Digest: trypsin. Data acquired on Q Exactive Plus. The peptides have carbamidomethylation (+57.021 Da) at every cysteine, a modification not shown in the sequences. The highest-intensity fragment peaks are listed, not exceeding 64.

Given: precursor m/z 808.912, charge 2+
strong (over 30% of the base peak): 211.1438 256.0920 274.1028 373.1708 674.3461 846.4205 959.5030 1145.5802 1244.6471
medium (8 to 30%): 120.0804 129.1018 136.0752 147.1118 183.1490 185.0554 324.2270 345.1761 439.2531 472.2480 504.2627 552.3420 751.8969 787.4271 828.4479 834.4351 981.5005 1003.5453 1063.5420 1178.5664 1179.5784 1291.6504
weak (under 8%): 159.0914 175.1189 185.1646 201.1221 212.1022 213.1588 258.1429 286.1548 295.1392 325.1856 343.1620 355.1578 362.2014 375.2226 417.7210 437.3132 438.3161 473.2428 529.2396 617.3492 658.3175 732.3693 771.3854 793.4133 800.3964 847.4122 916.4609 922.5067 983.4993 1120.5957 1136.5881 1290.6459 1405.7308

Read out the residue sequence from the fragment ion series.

A neutral mass of 1615.809 Da follows from the precursor at m/z 808.912 with charge 2+.

y ions: C-terminus first, starting mass water plus a proton (19.018):
y1 147.1118: +128.0940 = K
y3 375.2226: +228.1108 = possibly D + L/I, or E + V, or M + P (order not shown)
y4 504.2627: +129.0401 = E
y5 617.3492: +113.0865 = L/I
y6 732.3693: +115.0201 = D
y7 846.4205: +114.0512 = N
y8 959.5030: +113.0825 = L/I
y9 1145.5802: +186.0772 = W
y10 1244.6471: +99.0669 = V
The whole peptide (MH+) lies 372.17 above the last y ion, matching tentatively W + W

The b series is read from the N-terminus and starts from a proton (1.007):
b? 274.1028: +273.0955 = possibly C(+57.02) + L/I, or S + W (order not shown)
b? 373.1708: +99.0680 = V
b? 658.3175: +285.1467 = possibly E + R, or V + W (order not shown)

Combined: {273.0955}VVWLNDLE{228.1108}K. These steps give only the mass of each gap. I and L are not distinguished.

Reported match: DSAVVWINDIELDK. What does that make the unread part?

273.0955 = DSA (calculated 273.096)
228.1108 = LD (calculated 228.111)
Whole peptide: calculated 1615.809 Da, measured 1615.809.

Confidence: almost certain, 99%
What each peak is: y1-H2O+ 129.1018; y1+ 147.1118; W immonium 159.0914; b2-H2O+ 185.0554; b3-H2O+ 256.0920; int. SAV 258.1429; b3+ 274.1028; int. VW 286.1548; int. IND 343.1620; a4+ 345.1761; b4-H2O+ 355.1578; b4+ 373.1708; y3+ 375.2226; y4+ 504.2627; int. WIND 529.2396; y5+ 617.3492; b6+ 658.3175; y6+ 732.3693; p-NH3++ 800.3964; y7+ 846.4205; y8+ 959.5030; y9+ 1145.5802; y10+ 1244.6471
Probable co-eluting peptide: LPILDFEIPSQSQK (2+), giving b2+ 211.1438; b3+ 324.2270; y3+ 362.2014; b4+ 437.3132; y6+ 674.3461; y7+ 787.4271; b7+ 828.4479; y9+ 1063.5420; y10+ 1178.5664; y11+ 1291.6504